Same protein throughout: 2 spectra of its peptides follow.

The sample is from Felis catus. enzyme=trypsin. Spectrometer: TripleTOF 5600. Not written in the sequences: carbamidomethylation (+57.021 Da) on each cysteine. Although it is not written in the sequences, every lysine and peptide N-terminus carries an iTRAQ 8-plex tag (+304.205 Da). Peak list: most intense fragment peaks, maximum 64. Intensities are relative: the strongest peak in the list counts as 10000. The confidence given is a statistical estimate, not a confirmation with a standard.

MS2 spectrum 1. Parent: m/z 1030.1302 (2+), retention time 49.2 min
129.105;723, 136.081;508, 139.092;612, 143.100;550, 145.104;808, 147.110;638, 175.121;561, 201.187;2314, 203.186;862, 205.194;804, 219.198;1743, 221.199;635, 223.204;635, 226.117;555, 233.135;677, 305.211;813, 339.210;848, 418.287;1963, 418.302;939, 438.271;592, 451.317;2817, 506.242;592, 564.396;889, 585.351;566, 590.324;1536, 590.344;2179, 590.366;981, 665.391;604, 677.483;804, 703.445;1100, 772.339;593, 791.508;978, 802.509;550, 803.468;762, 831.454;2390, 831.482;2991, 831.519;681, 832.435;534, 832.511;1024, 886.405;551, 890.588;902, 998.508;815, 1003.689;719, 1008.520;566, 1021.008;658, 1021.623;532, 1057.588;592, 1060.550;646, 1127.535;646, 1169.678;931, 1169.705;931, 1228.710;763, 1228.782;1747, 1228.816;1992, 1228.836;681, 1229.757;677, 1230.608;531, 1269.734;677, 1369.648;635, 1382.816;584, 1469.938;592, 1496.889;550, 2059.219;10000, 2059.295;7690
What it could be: {"IGDLQPQIVNLLK": 0.99}
Fragment assignments: 305.211 = intact tag, 418.302 = b1, 438.271 = PQIV internal, 451.317 = y1, 564.396 = y2, 590.344 = b3, 665.391 = PQIVNL internal, 677.483 = y3, 831.482 = b5, 890.588 = y5, 1003.689 = y6, 1021.623 = precursor-NH3²⁺, 1169.678 = b8, 1228.782 = y8, 1382.816 = b10, 1469.938 = y10

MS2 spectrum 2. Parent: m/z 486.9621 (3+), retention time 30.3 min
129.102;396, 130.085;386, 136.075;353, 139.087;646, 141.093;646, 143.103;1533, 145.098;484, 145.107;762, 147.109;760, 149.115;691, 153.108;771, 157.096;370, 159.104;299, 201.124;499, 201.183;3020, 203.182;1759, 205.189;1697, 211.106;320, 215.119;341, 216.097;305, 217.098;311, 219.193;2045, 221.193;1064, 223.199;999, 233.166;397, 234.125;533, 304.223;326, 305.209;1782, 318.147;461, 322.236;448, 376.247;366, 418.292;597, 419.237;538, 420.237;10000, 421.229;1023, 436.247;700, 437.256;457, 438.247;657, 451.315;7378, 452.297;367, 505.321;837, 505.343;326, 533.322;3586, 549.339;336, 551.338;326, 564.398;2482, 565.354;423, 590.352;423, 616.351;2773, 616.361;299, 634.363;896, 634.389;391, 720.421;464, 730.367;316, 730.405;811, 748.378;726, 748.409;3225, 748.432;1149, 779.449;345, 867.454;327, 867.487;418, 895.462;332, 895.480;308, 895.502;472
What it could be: {"DLTNFLK": 0.99}
Fragment assignments: 216.097 = TN internal, 305.209 = intact tag, 420.237 = b1, 451.315 = y1, 505.321 = a2, 533.322 = b2, 564.398 = y2, 616.361 = b3-H2O, 634.363 = b3, 730.405 = b4-H2O, 748.409 = b4, 867.487 = a5, 895.480 = b5

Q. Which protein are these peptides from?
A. Collagen type VI alpha 3 chain (COL6A3, A0ABI7X184).